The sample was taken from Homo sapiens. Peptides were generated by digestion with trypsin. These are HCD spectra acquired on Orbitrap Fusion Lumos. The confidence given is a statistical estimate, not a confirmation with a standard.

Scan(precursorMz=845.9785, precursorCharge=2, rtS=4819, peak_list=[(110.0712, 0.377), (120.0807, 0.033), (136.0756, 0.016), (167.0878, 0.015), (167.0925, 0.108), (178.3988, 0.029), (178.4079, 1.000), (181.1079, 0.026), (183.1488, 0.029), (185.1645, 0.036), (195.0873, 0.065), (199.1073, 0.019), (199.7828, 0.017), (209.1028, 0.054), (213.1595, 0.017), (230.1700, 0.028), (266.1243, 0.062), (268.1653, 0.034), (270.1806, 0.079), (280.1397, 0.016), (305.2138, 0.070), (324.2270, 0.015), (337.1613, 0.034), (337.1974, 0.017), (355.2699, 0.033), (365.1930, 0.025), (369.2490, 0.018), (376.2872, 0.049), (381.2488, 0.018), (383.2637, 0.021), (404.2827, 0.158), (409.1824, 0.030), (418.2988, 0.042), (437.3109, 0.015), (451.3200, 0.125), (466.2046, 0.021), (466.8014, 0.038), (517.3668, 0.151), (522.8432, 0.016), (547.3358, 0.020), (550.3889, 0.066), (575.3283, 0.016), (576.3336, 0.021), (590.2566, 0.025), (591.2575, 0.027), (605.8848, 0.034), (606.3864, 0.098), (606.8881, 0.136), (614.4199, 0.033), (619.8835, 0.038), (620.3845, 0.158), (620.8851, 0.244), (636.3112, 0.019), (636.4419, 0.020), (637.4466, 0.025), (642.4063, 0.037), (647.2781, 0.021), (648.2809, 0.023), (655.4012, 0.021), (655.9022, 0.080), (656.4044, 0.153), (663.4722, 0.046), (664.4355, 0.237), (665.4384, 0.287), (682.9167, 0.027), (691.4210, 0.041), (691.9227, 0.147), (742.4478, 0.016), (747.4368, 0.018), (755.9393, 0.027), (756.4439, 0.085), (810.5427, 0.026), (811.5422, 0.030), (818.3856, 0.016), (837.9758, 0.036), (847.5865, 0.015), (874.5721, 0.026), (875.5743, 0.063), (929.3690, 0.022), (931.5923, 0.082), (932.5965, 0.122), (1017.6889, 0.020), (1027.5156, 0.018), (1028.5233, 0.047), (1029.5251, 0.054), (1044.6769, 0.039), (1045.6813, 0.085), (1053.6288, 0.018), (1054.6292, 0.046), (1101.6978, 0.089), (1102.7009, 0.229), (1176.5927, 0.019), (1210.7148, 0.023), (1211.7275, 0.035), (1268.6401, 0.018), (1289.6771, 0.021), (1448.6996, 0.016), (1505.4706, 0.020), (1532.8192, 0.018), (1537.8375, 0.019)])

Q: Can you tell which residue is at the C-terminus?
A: Tyrosine, Y.

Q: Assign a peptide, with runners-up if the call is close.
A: [TMTpro]-VLFPLGLGHAAEY - very strong, 99%

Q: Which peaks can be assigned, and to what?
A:
m/z 590.2566: y5
m/z 647.2781: y6
m/z 1027.5156: y10
m/z 404.2827: b1
m/z 517.3668: b2
m/z 664.4355: b3
m/z 874.5721: b5
m/z 931.5923: b6
m/z 1044.6769: b7
m/z 1101.6978: b8
m/z 619.8835: b9++
m/z 655.4012: b10++
m/z 376.2872: a1
m/z 636.4419: a3
m/z 266.1243: int(GHA)
m/z 268.1653: int(PLG)
m/z 280.1397: int(HAA)
m/z 337.1613: int(GHAA)
m/z 365.1930: int(GLGH)
m/z 381.2488: int(PLGL)
m/z 409.1824: int(HAAE)
m/z 575.3283: int(PLGLGH)
m/z 110.0712: Imm-H
m/z 120.0807: Imm-F
m/z 136.0756: Imm-Y
m/z 305.2138: tag ion

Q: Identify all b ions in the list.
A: b1, b2, b3, b5, b6, b7, b8, b9 and b10.

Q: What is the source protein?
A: Ubiquinone biosynthesis monooxygenase COQ6, mitochondrial (COQ6, Q9Y2Z9), residues 344 to 356.

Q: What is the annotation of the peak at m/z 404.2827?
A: m/z 404.2827 is identified as b1, representing the first residue (V), charge 1+.